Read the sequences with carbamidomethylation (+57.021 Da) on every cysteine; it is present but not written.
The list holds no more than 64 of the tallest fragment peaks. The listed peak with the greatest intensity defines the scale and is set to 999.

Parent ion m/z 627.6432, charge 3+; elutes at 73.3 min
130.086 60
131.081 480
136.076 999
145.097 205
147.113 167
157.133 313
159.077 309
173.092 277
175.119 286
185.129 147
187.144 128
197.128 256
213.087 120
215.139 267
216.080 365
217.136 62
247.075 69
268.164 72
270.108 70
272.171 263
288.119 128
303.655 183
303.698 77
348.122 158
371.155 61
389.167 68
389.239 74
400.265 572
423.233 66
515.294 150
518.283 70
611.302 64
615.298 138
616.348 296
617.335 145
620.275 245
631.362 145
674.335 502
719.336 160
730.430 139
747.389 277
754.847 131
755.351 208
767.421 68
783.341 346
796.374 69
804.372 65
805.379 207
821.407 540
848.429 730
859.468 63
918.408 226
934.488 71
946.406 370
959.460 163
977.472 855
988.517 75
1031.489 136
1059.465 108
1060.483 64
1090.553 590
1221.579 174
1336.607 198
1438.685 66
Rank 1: SAITATN[Deamidated]MLETMTDKPR
Confidence in the match: confident, 98%
Error: +3.1 ppm; Explained intensity: 58%; From protein: Pyruvate kinase (pyk, A0AAX1K3G1); Protein positions: 301-317; Organism: Streptococcus mutans; Order not fixed by the main ion series: S1-A2, I3-T4
Peaks accounted for: a2 (131.081), TA-CO internal (145.097), AI-CO internal (157.133), b2 (159.077), TA internal (173.092), y1 (175.119), AI internal (185.129), IT-CO internal (187.144), IT-H2O internal (197.128), IT internal (215.139), N[Deamidated]M internal (247.075), ATN[Deamidated]-H2O internal (270.108), y2 (272.171), ATN[Deamidated] internal (288.119), TN[Deamidated]M internal (348.122), TATN[Deamidated] internal (389.167), y3 (400.265), y4 (515.294), y10²⁺ (611.302), y5 (616.348), y12²⁺ (719.336), y6 (747.389), y13²⁺ (754.847), y13²⁺ iso1 (755.351), b15-H2O²⁺ (796.374), b15²⁺ (805.379), y7 (848.429), y8-H2O (959.460), y8 (977.472), y9 (1090.553), y10 (1221.579), y11 (1336.607)

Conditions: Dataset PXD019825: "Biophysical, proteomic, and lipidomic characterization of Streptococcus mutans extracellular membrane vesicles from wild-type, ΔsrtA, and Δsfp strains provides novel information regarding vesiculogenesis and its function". The sample was sourced from Streptococcus mutans serotype C. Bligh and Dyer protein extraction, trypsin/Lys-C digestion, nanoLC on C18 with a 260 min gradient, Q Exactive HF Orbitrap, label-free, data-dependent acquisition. Proteolysis: trypsin. For these measurements the instrument was Q Exactive HF.